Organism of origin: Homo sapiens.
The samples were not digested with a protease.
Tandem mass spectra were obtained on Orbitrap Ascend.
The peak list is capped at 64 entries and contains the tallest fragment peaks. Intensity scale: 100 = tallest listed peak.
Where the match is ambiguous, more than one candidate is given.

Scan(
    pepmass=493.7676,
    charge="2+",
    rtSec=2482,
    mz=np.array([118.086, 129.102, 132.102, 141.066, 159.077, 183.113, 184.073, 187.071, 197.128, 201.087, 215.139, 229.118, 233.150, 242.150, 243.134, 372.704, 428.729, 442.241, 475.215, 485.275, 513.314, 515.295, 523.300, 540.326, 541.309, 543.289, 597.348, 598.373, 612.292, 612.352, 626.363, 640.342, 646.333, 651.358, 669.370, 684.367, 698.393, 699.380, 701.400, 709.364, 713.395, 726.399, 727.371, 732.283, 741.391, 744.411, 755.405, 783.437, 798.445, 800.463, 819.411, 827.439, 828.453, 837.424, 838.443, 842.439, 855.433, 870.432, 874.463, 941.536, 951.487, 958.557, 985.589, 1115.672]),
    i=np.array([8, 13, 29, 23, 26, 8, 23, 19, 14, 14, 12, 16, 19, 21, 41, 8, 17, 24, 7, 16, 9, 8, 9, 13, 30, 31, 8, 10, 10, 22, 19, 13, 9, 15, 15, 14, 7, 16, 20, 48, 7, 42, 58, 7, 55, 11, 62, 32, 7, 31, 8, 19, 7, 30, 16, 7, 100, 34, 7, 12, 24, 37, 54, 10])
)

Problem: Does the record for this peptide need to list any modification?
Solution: No, none.

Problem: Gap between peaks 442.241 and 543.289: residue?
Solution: The spacing comes out at 101.048. That corresponds to threonine (T), residue mass 101.048.

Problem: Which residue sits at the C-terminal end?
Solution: Residue: leucine or isoleucine (L/I).

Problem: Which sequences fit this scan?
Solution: GEVRTPSQL - 99%

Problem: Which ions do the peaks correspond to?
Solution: b8 855.433, b7 727.371, b7-H2O 709.364, y2-NH3 243.134, y7-NH3 783.437, b5 543.289, y7 800.463, b8-H2O 837.424, y1 132.102, a2 159.077, b4 442.241, y2-H2O 242.150, y6 701.400, a8 827.439, b2 187.071, a7 699.380, y6-NH3 684.367, b6 640.342, a5 515.295